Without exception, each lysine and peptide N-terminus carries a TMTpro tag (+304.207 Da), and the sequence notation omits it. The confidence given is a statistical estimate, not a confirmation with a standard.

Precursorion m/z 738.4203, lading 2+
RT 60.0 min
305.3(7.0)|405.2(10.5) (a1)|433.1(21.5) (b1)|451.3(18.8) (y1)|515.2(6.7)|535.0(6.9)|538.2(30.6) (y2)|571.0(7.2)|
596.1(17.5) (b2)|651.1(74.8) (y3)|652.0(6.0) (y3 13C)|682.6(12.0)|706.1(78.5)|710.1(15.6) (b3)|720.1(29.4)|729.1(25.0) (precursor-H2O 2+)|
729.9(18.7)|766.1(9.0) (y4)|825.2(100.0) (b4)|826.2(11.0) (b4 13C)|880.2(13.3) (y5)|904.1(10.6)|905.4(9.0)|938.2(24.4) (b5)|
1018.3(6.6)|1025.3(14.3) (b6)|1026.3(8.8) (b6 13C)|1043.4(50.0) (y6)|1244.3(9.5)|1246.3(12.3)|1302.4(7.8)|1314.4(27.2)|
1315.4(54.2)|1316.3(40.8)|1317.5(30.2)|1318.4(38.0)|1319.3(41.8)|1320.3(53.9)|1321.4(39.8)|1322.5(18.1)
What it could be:
1) QYNDLSK	high
Modifications: only the fixed ones; Formula: C53[13C]14H108N12[15N]4O20; Monoisotopic mass: 1474.8277 Da; Precursor error: -1.1 ppm; Share of listed intensity explained: 44%; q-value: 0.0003; Protein: Gp32.4 (32.4, B6V2K1); Protein positions: 95-101

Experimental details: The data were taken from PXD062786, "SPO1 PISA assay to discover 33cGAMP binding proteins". Organism: Bacillus phage SPO1. Experimental condition: material: phage-infected cell lysate; extract: soluble protein after heat treatment (PISA); multiplexed conditions: buffer control, 3′3′-cGAMP 200 µM, 3′3′-cGG 200 µM; heat gradient 48–58 °C. Digestion: trypsin. Precursors were fragmented using CID; instrument: Orbitrap Eclipse. Fragments were measured at unit resolution, so match them within 0.5 m/z.